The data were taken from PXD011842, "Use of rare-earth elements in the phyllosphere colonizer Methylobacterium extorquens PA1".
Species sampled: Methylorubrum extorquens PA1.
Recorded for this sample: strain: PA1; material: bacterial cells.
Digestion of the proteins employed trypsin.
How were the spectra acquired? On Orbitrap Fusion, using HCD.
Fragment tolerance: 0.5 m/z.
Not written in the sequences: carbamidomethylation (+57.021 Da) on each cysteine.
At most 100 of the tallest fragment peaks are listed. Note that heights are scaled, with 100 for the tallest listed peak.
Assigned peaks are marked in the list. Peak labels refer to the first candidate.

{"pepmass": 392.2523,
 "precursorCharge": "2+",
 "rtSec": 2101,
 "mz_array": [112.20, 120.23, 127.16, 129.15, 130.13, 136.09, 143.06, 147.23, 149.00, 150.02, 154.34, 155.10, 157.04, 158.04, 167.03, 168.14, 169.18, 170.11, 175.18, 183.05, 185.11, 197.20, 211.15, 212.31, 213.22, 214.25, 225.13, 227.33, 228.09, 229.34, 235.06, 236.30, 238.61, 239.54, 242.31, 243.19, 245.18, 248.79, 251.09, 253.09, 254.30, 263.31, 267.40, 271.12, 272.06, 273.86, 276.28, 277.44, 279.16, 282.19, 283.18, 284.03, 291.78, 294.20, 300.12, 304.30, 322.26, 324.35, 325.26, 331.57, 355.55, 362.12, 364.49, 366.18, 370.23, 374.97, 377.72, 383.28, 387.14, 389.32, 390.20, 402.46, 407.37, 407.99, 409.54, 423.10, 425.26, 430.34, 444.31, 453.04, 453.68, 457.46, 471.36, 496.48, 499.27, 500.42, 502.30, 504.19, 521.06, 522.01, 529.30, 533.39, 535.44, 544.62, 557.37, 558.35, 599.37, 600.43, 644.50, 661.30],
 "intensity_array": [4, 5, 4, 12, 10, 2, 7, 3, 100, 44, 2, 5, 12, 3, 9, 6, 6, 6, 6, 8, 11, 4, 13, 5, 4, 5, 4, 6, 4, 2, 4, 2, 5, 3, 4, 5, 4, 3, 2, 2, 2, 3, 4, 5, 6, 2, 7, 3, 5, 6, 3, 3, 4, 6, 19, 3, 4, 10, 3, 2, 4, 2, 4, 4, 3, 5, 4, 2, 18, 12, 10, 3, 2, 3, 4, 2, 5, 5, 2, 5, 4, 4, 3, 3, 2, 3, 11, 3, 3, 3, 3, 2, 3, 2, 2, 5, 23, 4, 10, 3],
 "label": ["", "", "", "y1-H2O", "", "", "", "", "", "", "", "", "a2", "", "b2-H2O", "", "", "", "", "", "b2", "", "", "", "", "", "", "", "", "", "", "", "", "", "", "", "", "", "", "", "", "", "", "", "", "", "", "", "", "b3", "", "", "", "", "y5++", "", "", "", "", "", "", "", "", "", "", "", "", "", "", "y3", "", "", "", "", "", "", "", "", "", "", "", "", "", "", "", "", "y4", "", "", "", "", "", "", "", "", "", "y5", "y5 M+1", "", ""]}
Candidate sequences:
1) IAPLIEK | probable
Modifications: none; Molecular formula: C37H66N8O10; Monoisotopic mass: 782.4902 Da; Cleavages seen: 3 of 6; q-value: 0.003; Organism: Methylorubrum extorquens; Precursor neutral mass: 782.490 Da; Residues whose order the peaks leave open: I1-A2, I5-K7